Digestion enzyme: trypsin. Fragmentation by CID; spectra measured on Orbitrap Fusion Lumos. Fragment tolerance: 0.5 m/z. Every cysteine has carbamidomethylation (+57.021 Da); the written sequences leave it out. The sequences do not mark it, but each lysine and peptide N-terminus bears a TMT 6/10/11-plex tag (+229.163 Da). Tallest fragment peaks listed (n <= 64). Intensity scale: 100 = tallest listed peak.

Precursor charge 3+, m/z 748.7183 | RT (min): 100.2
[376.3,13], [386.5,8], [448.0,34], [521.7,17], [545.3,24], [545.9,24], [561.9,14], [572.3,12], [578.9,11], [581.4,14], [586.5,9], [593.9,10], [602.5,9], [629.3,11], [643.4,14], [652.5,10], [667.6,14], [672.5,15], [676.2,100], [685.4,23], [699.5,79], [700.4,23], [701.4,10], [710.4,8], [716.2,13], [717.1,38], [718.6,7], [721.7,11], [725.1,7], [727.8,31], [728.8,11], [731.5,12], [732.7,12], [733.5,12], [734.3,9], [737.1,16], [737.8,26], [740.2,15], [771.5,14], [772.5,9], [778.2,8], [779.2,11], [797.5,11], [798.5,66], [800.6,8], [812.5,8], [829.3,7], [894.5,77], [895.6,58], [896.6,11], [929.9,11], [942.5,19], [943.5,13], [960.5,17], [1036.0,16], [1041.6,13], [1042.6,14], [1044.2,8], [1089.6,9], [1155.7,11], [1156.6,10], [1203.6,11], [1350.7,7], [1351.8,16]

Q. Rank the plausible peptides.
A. ENLNAGNFNFPSEGHLVR
Confidence: 0.99

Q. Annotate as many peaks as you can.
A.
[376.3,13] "unassigned", [386.5,8] "b5^2", [448.0,34] "y8^2", [521.7,17] "y9^2", [545.3,24] "unassigned", [545.9,24] "unassigned", [561.9,14] "unassigned", [572.3,12] "unassigned", [578.9,11] "unassigned", [581.4,14] "y5", [586.5,9] "b3", [593.9,10] "unassigned", [602.5,9] "b9^2", [629.3,11] "unassigned", [643.4,14] "unassigned", [652.5,10] "unassigned", [667.6,14] "unassigned", [672.5,15] "unassigned", [676.2,100] "b10^2", [685.4,23] "unassigned", [699.5,79] "unassigned", [700.4,23] "unassigned", [701.4,10] "unassigned", [710.4,8] "y6", [716.2,13] "unassigned", [717.1,38] "unassigned", [718.6,7] "unassigned", [721.7,11] "unassigned", [725.1,7] "unassigned", [727.8,31] "unassigned", [728.8,11] "unassigned", [731.5,12] "unassigned", [732.7,12] "unassigned", [733.5,12] "unassigned", [734.3,9] "unassigned", [737.1,16] "unassigned", [737.8,26] "y13^2", [740.2,15] "unassigned", [771.5,14] "b5", [772.5,9] "unassigned", [778.2,8] "unassigned", [779.2,11] "unassigned", [797.5,11] "y7", [798.5,66] "unassigned", [800.6,8] "a6", [812.5,8] "unassigned", [829.3,7] "unassigned", [894.5,77] "y8", [895.6,58] "unassigned", [896.6,11] "unassigned", [929.9,11] "b15^2", [942.5,19] "b7", [943.5,13] "unassigned", [960.5,17] "unassigned", [1036.0,16] "b17^2", [1041.6,13] "y9", [1042.6,14] "unassigned", [1044.2,8] "unassigned", [1089.6,9] "b8", [1155.7,11] "y10", [1156.6,10] "y10 isotope", [1203.6,11] "b9", [1350.7,7] "b10", [1351.8,16] "unassigned"

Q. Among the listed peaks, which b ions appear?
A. b3, b5, b7, b8, b9, b10, b15 and b17.

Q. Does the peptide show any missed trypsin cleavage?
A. There are none.